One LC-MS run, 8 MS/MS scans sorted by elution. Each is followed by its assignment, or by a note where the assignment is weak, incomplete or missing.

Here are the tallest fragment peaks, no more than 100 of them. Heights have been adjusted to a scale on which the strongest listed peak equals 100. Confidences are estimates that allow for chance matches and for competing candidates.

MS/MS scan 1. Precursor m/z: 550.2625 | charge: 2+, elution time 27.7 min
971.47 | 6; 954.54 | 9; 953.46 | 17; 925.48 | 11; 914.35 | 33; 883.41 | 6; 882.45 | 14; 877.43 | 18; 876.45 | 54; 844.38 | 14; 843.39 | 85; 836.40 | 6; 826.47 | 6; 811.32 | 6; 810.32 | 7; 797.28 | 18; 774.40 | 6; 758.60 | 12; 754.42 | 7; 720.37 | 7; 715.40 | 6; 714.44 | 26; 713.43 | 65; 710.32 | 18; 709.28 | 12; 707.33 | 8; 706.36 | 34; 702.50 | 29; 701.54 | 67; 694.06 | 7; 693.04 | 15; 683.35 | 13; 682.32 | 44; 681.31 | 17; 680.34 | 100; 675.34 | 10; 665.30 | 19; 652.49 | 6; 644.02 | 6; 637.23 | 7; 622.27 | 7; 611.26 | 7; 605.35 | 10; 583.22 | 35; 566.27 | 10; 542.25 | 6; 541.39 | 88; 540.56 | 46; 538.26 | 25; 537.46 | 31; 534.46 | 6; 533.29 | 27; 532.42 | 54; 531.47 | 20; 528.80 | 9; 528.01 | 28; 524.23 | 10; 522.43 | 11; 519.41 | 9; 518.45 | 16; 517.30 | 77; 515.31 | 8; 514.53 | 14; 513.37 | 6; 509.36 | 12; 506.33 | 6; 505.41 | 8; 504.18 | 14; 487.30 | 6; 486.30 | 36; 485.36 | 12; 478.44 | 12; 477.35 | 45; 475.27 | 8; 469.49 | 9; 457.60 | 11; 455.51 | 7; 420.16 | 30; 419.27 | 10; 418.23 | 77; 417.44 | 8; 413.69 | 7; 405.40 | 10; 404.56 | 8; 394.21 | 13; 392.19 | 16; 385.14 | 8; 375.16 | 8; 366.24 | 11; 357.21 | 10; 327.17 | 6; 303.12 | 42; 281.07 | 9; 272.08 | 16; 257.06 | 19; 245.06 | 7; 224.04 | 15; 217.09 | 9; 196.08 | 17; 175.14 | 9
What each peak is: y1 +R (175.14) | y2 +Q (303.12) | y3 +N[+0.9840] (418.23) | y4 +V (517.30) | y5 +Y (680.34) | y6 +Y (843.39) | y7 +Q (971.47) | y7^2+ (486.30) | b3 +AGQ (257.06) | b4 +Y (420.16) | b5 +Y (583.22) | b6 +V (682.32) | b7 +N[+0.9840] (797.28) | b8 +Q (925.48) | b5-NH3 (566.27) | b6-NH3 (665.30) | p-H2O^2+ (541.39) | y3 iso1 (419.27) | y4 iso1 (518.45) | y5 iso1 (681.31) | b6 iso1 (683.35) | y6 iso1 (844.38)
What it could be:
  AGQYYVN[+0.9840]QR (0.98)
Elemental formula: C48H70N14O16
Precursor mass error: +0.9 ppm
Matched intensity: 40%

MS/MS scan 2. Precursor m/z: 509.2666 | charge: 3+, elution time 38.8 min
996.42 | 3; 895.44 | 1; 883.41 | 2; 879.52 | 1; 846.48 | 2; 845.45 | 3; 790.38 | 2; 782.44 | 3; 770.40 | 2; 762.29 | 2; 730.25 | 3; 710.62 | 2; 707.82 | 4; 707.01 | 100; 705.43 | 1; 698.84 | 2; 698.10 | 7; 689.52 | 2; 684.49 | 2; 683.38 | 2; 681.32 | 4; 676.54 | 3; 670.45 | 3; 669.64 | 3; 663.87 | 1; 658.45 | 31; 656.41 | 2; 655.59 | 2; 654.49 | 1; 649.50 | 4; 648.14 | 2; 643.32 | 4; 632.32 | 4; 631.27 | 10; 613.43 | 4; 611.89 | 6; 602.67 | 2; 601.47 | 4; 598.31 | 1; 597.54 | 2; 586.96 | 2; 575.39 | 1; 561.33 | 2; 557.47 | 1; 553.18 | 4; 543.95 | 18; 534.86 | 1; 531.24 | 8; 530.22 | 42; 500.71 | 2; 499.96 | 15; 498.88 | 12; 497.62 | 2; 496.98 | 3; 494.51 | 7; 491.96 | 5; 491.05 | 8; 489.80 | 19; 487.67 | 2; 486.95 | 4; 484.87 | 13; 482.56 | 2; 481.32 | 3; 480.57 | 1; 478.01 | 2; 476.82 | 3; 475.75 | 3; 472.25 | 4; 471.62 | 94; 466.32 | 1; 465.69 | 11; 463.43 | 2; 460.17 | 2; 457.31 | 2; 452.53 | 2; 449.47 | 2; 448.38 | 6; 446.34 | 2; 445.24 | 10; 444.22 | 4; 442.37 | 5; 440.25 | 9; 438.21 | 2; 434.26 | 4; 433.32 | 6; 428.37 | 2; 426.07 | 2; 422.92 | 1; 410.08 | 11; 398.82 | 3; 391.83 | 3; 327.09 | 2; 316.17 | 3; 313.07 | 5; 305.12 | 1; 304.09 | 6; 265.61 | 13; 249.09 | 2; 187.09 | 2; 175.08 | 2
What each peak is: y2 +ER (304.09) | y4 +PE (530.22) | y4^2+ (265.61) | y5 +T (631.27) | y5^2+ (316.17) | y6 +V (730.25) | y7 +D (845.45) | y9^2+ +LK (543.95) | y10^2+ +D (601.47) | y11^2+ +N (658.45) | y12^2+ +P (707.01) | y12^3+ (471.62) | b4 (440.25) | b5 +L (553.18) | b6 +K (681.32) | b7^2+ +D (398.82) | b8^2+ +V (448.38) | b9 +T (996.42) | b9^2+ (498.88) | b11^2+ +PE (611.89) | y12-H2O^3+ (465.69) | b9-H2O^2+ (489.80) | y4 iso1 (531.24) | y5 iso1 (632.32) | y7 iso1 (846.48)
What it could be:
  IPNDLKDVTPEER (0.99)
Elemental formula: C65H108N18O24
Precursor mass error: -0.3 ppm
Matched intensity: 64%

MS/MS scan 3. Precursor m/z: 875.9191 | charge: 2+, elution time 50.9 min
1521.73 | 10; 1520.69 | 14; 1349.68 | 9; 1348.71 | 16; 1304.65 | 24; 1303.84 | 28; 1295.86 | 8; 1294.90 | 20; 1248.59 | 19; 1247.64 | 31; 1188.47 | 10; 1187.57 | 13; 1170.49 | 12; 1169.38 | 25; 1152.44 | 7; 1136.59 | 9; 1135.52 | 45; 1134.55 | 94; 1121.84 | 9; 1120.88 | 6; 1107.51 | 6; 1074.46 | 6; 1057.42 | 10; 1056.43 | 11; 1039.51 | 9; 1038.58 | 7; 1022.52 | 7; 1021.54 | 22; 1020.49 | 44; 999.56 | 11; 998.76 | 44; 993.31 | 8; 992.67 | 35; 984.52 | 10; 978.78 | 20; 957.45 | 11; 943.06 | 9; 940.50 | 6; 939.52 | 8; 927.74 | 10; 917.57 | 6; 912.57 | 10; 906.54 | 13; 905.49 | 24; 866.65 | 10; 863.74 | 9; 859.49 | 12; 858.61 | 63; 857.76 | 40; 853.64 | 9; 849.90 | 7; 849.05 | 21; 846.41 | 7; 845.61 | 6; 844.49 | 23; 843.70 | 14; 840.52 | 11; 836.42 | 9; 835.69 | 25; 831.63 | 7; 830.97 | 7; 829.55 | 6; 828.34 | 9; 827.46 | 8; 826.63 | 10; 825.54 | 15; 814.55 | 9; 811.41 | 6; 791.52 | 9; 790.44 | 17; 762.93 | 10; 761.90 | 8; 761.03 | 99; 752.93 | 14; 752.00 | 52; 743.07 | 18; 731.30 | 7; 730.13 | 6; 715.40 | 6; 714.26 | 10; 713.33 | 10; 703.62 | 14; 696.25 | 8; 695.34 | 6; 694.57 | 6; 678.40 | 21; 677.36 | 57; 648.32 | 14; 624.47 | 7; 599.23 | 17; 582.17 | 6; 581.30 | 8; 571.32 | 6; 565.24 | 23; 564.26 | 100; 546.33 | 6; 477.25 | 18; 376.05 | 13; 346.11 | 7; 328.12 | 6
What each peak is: y4 (477.25) | y5 +S (564.26) | y6 +I (677.36) | y7 +I (790.44) | y8 +D (905.49) | y9 +D (1020.49) | y10 +N (1134.55) | y11 +L (1247.64) | y11^2+ (624.47) | y12 +T (1348.71) | y13^2+ +G (703.62) | y14 +N[+0.9840] (1520.69) | y14^2+ (761.03) | y15^2+ +E (825.54) | b3 +TEN[+0.9840] (346.11) | b7 (731.30) | b8 +D (846.41) | b10 +DI (1074.46) | b11 +I (1187.57) | y5-H2O (546.33) | y14-H2O^2+ (752.00) | b3-H2O (328.12) | b6-H2O (599.23) | b7-H2O (713.33) | b7-NH3 (714.26) | b8-H2O (828.34) | b10-H2O (1056.43) | y5 iso1 (565.24) | y6 iso1 (678.40) | b7-NH3 iso1 (715.40) | y7 iso1 (791.52) | y8 iso1 (906.54) | y9 iso1 (1021.54) | y10 iso1 (1135.52) | b11 iso1 (1188.47) | y11 iso1 (1248.59) | y12 iso1 (1349.68) | y14 iso1 (1521.73)
What it could be:
  TEN[+0.9840]GTLNDDIISTTQK (0.98)
Elemental formula: C71H119N19O32
Precursor mass error: -1.8 ppm
Matched intensity: 53%

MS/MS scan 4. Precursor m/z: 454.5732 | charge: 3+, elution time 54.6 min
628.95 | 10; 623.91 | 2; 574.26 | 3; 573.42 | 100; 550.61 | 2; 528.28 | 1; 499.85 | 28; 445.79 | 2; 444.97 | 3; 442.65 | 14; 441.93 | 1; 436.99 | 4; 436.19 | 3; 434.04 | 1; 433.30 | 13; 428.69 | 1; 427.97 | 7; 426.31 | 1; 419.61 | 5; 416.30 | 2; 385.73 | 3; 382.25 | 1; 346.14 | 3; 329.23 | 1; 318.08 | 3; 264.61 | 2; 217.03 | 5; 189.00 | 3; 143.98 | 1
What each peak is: y6^2+ (385.73) | y7^2+ +L (442.65) | y8^2+ +N[+0.9840] (499.85) | y9^2+ +F (573.42) | y10^3+ +T (416.30) | b2 +DT (217.03) | y7-H2O^2+ (433.30) | b3-H2O (346.14) | a2 (189.00)
What it could be:
  DTFN[+0.9840]LLEQRPK (0.95)
Elemental formula: C60H96N16O20
Precursor mass error: -0.7 ppm
Matched intensity: 76%

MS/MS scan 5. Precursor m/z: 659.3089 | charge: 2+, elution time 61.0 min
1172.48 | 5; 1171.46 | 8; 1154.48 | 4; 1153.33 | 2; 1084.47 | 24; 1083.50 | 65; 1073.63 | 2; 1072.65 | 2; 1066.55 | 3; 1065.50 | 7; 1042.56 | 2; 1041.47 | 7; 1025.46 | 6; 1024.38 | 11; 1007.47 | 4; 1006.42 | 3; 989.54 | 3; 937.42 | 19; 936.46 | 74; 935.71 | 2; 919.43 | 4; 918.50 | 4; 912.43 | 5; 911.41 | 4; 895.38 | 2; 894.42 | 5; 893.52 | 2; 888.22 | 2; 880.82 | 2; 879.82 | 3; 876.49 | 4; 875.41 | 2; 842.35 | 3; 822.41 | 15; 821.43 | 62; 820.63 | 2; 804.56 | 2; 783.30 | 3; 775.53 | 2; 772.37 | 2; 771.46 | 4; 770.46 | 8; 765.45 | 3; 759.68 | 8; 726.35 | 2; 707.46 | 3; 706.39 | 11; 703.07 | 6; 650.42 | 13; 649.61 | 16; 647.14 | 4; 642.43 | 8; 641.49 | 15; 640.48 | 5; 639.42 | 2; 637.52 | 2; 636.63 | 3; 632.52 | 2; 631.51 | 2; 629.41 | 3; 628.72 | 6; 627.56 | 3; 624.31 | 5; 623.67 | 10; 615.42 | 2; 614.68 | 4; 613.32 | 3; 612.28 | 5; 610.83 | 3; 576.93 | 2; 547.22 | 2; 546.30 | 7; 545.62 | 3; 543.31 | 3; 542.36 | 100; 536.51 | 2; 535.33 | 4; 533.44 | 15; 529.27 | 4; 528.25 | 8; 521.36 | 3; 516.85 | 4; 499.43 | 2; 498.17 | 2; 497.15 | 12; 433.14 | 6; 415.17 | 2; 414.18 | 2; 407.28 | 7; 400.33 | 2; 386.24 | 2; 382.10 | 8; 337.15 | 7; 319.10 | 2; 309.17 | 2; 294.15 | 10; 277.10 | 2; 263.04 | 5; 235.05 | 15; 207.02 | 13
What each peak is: y2 +FK (294.15) | y3 +I (407.28) | y4 +Q (535.33) | y6 +GN (706.39) | y7 +N[+0.9840] (821.43) | y8 +D (936.46) | y9 +F (1083.50) | y9^2+ (542.36) | y10^2+ +Y (623.67) | b2 +AY (235.05) | b3 +F (382.10) | b4 +D (497.15) | b5 +N[+0.9840] (612.28) | b7 +GN (783.30) | b8 +Q (911.41) | b9 +I (1024.38) | b10 +F (1171.46) | y2-NH3 (277.10) | y8-H2O (918.50) | y8-NH3 (919.43) | y9-H2O (1065.50) | y9-H2O^2+ (533.44) | b9-H2O (1006.42) | b9-NH3 (1007.47) | b10-NH3 (1154.48) | a2 (207.02) | b4 iso1 (498.17) | y6 iso1 (707.46) | y7 iso1 (822.41) | y8 iso1 (937.42) | b9 iso1 (1025.46) | y9 iso1 (1084.47) | b10 iso1 (1172.48)
What it could be:
  AYFDN[+0.9840]GNQIFK (0.95)
Elemental formula: C61H84N14O19
Precursor mass error: -0.4 ppm
Matched intensity: 67%

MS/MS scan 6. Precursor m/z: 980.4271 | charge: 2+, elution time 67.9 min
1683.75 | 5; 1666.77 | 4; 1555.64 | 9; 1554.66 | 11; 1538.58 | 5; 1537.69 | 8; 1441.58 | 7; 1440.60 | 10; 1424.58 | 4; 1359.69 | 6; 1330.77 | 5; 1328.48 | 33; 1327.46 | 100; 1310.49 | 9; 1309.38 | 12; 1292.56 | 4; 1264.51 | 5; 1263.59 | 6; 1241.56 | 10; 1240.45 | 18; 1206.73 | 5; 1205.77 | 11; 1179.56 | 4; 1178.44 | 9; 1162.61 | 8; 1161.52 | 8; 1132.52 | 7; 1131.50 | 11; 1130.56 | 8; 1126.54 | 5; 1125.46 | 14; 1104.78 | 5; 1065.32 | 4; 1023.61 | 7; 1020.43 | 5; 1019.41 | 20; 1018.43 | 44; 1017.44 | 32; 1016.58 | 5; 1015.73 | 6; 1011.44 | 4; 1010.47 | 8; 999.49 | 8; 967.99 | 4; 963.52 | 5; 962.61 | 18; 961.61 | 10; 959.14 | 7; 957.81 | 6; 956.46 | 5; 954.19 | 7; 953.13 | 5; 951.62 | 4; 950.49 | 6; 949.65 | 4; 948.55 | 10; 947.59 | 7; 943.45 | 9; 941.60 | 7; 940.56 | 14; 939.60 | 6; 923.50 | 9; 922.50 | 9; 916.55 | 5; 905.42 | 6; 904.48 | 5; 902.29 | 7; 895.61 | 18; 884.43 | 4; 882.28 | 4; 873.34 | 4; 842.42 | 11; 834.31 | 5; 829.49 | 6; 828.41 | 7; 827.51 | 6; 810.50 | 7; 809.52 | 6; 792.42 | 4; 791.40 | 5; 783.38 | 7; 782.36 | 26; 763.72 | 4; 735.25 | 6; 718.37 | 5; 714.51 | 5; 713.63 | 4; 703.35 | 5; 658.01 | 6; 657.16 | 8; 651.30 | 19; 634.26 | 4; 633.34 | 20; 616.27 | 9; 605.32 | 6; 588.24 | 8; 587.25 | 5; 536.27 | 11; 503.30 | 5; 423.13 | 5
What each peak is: y3 +EM[+15.9949]K (423.13) | y4 +L (536.27) | y5 +N[+0.9840] (651.30) | y6 +M (782.36) | y7 +I (895.61) | y8 +D (1010.47) | y9 +D (1125.46) | y10 +D (1240.45) | y11 +S (1327.46) | y12 +I (1440.60) | y13 +N (1554.66) | y14 +E (1683.75) | y14^2+ (842.42) | b5 (633.34) | b8 +SDD (950.49) | b10 +DI (1178.44) | b12 +MN[+0.9840] (1424.58) | b13 +L (1537.69) | b4-NH3 (503.30) | b5-NH3 (616.27) | b6-NH3 (703.35) | b10-NH3 (1161.52) | b11-NH3 (1292.56) | a5 (605.32) | y6 iso1 (783.38) | b8 iso1 (951.62) | y8 iso1 (1011.44) | y9 iso1 (1126.54) | b10 iso1 (1179.56) | y10 iso1 (1241.56) | y11 iso1 (1328.48) | y12 iso1 (1441.58) | b13 iso1 (1538.58) | y13 iso1 (1555.64)
What it could be:
  YIENISDDDIMN[+0.9840]LEM[+15.9949]K (0.99)
Elemental formula: C82H130N18O33S2
Precursor mass error: -4.7 ppm
Matched intensity: 46%

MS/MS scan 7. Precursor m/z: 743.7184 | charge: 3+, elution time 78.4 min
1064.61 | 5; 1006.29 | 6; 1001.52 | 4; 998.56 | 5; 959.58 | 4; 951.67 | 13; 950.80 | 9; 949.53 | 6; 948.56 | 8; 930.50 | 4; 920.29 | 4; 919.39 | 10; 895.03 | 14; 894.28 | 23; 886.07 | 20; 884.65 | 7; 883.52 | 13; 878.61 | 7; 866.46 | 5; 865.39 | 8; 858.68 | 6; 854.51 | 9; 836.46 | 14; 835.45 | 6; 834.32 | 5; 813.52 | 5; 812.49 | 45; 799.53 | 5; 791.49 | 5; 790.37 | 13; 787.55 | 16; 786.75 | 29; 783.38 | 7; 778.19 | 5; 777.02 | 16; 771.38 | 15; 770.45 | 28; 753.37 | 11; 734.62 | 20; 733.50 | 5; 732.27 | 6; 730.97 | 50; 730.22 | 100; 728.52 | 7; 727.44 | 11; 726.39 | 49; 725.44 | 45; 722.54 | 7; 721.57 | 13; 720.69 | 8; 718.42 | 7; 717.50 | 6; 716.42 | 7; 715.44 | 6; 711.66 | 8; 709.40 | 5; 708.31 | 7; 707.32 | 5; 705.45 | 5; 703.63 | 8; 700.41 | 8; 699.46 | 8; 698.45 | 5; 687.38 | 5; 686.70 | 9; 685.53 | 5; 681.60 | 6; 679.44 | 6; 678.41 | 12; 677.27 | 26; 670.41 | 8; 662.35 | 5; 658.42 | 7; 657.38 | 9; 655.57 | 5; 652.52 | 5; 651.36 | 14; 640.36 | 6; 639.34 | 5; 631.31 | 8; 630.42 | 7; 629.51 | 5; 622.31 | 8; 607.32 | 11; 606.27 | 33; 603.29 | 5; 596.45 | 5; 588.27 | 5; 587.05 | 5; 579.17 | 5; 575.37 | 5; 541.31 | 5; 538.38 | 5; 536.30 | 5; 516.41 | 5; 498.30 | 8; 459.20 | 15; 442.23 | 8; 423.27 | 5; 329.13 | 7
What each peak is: y5 (459.20) | y6 +F (606.27) | y7 +A (677.27) | y8 +L (790.37) | y9 +E (919.39) | y14^2+ (730.22) | y15^2+ +I (786.75) | y17^2+ +SQ (894.28) | b3 +DNV (329.13) | b6 +ISQ (657.38) | b7 +I (770.45) | b14^2+ (777.02) | b15^2+ +A (812.49) | b16^2+ +F (886.07) | b7-NH3 (753.37) | y6 iso1 (607.32) | y7 iso1 (678.41) | b7 iso1 (771.38) | y8 iso1 (791.49) | y9 iso1 (920.29)
What it could be:
  DNVISQIPSQVQ[+0.9840]ELAFPGSAK (0.70)
  DNVISQIPSQ[+0.9840]VQELAFPGSAK (0.25)
The doubt is over which residue is modified.

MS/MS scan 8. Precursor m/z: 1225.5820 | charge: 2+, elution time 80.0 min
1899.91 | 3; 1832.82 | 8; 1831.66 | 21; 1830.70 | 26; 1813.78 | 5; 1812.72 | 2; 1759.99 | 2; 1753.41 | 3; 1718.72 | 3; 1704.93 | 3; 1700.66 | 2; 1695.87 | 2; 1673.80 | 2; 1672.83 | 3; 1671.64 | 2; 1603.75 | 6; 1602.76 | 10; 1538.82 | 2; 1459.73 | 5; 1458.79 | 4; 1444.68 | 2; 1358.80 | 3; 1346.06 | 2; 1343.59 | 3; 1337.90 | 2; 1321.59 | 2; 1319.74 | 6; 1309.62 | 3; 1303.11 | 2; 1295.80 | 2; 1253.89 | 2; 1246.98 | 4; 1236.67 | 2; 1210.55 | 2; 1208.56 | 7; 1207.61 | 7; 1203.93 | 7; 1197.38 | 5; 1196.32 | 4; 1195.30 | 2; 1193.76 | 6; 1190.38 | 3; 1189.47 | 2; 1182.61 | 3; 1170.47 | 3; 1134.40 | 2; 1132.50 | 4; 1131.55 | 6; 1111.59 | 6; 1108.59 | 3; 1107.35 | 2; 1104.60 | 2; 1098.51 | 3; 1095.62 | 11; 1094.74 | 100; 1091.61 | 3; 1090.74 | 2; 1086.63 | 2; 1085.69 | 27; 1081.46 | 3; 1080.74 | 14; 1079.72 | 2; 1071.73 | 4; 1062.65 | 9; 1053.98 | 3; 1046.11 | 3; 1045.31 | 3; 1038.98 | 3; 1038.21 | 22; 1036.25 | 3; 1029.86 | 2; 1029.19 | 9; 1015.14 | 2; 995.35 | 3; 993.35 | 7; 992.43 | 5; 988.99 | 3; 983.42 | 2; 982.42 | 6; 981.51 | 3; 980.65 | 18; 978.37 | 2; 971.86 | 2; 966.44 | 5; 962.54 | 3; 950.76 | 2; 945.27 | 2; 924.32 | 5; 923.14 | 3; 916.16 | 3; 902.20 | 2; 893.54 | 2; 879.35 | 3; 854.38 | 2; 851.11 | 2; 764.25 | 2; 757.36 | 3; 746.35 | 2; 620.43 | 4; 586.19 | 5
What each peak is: y5 (620.43) | y10 (1131.55) | y12 +VI (1343.59) | y13 +D (1458.79) | y15 +FV (1704.93) | b7 (746.35) | b9 +FV (992.43) | b12 +DVI (1319.74) | b15 +HTD (1672.83) | b17 +SA (1830.70) | b19^2+ +PF (1038.21) | b20^2+ +I (1094.74) | b17-H2O (1812.72) | b19-H2O^2+ (1029.19) | b20-H2O^2+ (1085.69) | y10 iso1 (1132.50) | b15 iso1 (1673.80) | b17 iso1 (1831.66)
What it could be:
  LDPSDAM[+15.9949]FVDVIHTDSAPFIPF (0.99)
Elemental formula: C113H164N24O35S
Precursor mass error: -0.7 ppm
Matched intensity: 45%

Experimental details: Enzyme: trypsin. Instrument: LTQ Orbitrap Velos, CID. Fragment tolerance: 0.5 m/z.